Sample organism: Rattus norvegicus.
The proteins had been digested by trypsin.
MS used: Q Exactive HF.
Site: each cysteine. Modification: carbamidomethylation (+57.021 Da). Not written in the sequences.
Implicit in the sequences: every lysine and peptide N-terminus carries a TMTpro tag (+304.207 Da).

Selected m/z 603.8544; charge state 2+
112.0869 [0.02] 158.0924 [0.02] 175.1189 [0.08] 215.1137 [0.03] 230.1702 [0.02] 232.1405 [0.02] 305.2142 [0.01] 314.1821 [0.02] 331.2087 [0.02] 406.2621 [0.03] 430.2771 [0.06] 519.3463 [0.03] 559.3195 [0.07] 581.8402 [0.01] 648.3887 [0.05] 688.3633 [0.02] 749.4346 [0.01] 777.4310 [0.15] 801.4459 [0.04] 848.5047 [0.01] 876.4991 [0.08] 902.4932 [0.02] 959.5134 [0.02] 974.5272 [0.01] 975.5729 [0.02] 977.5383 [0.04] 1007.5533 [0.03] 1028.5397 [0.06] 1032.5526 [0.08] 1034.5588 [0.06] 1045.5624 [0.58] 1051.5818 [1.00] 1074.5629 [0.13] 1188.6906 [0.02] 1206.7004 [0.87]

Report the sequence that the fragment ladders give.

Given a precursor m/z of 603.8544 and a charge of 2+, the neutral mass equals 1205.694 Da.

Beginning at water plus a proton (19.018), read the y ions from the C-terminus:
y1 175.1189: +156.1011 = R
y2 232.1405: +57.0216 = G
y3 331.2087: +99.0682 = V
y4 430.2771: +99.0684 = V
y5 559.3195: +129.0424 = E
y6 688.3633: +129.0438 = E
y7 801.4459: +113.0826 = L/I
From the final y ion to the full peptide (MH+): 405.26 = T with the terminal +304.21

b series from the N-terminal end, starting value H+ (1.007):
b1 406.2621: +405.2548 = T with the terminal +304.21
b2 519.3463: +113.0842 = L/I
b3 648.3887: +129.0424 = E
b4 777.4310: +129.0423 = E
b5 876.4991: +99.0681 = V
b6 975.5729: +99.0738 = V
The last b ion falls 213.12 short of MH+ minus water, which corresponds to a gap, perhaps G + R, or N + V

Match: TIEEVVGR, calculated mass 1205.694 Da. The masses do not tell L from I, so that choice is not read from the ladders.

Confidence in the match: very strong, 99%
What each peak is:
112.0869	immonium R-NH3
158.0924	y1-NH3
175.1189	y1
215.1137	y2-NH3
232.1405	y2
305.2142	intact tag
314.1821	y3-NH3
331.2087	y3
406.2621	b1
430.2771	y4
519.3463	b2
559.3195	y5
648.3887	b3
688.3633	y6
749.4346	a4
777.4310	b4
801.4459	y7
848.5047	a5
876.4991	b5
975.5729	b6
1206.7004	prec